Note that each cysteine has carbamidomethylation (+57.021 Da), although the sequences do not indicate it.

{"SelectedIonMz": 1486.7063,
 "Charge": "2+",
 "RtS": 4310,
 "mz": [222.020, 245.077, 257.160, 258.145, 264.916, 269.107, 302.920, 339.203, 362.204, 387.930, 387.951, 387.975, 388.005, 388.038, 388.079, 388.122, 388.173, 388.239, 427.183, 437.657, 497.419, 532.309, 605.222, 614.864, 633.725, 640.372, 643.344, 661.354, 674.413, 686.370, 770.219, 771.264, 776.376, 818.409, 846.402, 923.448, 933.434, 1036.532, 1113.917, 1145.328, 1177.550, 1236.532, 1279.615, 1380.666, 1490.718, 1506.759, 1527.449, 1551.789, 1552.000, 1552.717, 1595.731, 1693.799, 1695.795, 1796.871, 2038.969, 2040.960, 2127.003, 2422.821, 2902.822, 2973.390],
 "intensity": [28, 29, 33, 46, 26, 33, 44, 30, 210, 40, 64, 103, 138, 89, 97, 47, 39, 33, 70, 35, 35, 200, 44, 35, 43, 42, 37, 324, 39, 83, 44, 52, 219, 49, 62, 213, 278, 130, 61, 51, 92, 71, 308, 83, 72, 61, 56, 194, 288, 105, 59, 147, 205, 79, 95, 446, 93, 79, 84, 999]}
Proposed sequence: KLDESLCSPFTGMQVNELFDEGLSQK
Estimated probability: 0.90
Theoretical neutral mass: 2971.3943 Da
Intensity explained: 38%
Bond coverage: 12 of 25
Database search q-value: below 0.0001
Measured neutral mass: 2971.398 Da
Fragment matches: y2-18 (257.16), y2-17 (258.15), b3-18 (339.20), y3 (362.20), y5 (532.31), y6-18 (643.34), y6 (661.35), b6 (686.37), y7 (776.38), a7 (818.41), b7 (846.40), y8 (923.45), b8 (933.43), y9 (1036.53), b10 (1177.55), y11 (1279.62), y13 (1506.76), b15 (1693.80), y19 (2127.00)

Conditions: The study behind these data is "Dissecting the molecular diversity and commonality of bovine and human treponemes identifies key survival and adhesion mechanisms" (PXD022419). Conditions of this sample: organism: Treponema phagedenis; material: cell pellet. The protease used was trypsin. Instrument for these spectra: Q Exactive.